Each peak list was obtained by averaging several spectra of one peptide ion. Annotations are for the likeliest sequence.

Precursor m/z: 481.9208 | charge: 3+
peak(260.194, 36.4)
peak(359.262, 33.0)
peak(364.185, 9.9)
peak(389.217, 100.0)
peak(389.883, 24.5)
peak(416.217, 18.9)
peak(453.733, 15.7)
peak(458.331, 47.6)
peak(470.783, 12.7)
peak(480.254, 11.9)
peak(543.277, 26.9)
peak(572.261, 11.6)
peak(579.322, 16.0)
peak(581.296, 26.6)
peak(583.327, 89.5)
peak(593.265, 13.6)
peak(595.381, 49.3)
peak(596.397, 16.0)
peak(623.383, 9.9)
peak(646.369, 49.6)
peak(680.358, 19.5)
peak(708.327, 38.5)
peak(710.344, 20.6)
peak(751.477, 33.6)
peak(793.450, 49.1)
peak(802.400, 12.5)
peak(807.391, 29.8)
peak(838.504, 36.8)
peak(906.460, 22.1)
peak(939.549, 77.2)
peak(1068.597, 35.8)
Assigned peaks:
| m/z | ion |
|---|---|
| 260.194 | y2 |
| 359.262 | y3 |
| 458.331 | y4 |
| 595.381 | y5 |
| 751.477 | y7 |
| 838.504 | y8 |
| 939.549 | y9 |
| 1068.597 | y10 |
| 583.327 | y11++ |
| 389.217 | y11+++ |
Shortlist:
* YDPETSGVHVVLK | 99%
Modifications: none
Share of listed intensity explained: 54%

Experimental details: Origin (species): Zea mays. Spectra were acquired by CID fragmentation.